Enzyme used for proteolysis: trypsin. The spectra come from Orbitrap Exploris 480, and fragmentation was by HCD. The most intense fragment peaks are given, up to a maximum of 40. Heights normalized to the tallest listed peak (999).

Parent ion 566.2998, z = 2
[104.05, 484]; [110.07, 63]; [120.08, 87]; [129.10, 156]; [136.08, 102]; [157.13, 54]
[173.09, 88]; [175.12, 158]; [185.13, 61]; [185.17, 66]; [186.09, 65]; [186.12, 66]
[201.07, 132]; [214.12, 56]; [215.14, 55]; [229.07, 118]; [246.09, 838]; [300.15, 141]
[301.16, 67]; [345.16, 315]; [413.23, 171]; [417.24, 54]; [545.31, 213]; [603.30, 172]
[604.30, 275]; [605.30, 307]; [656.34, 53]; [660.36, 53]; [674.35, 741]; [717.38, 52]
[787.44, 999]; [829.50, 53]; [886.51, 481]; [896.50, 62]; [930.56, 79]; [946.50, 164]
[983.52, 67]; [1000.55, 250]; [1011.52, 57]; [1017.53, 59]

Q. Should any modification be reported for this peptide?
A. Modifications to report: none.

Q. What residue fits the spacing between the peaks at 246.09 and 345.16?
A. The separation is 99.07, consistent with valine (V) at residue mass 99.07.

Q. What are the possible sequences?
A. MNVIEQLER
P(correct): 0.99
Not ruled out: none found

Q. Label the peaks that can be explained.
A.
m/z 104.05: imm. M
m/z 175.12: y1
m/z 186.12: internal NV-CO
m/z 214.12: internal NV
m/z 229.07: b2-NH3
m/z 246.09: b2
m/z 345.16: b3
m/z 417.24: y3
m/z 545.31: y4
m/z 656.34: y5-H2O
m/z 674.35: y5
m/z 787.44: y6
m/z 886.51: y7
m/z 983.52: y8-NH3
m/z 1000.55: y8

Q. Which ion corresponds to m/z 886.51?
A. m/z 886.51 represents y7, namely the last 7 residues (VIEQLER), charge 1+.

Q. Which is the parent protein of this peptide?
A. Large ribosomal subunit protein bL19 (rplS, A0A4P6HJE3, Solidesulfovibrio carbinolicus), residues 1 to 9.

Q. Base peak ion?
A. The ion at m/z 787.44 is y6, corresponding to the last 6 residues (IEQLER), charge 1+.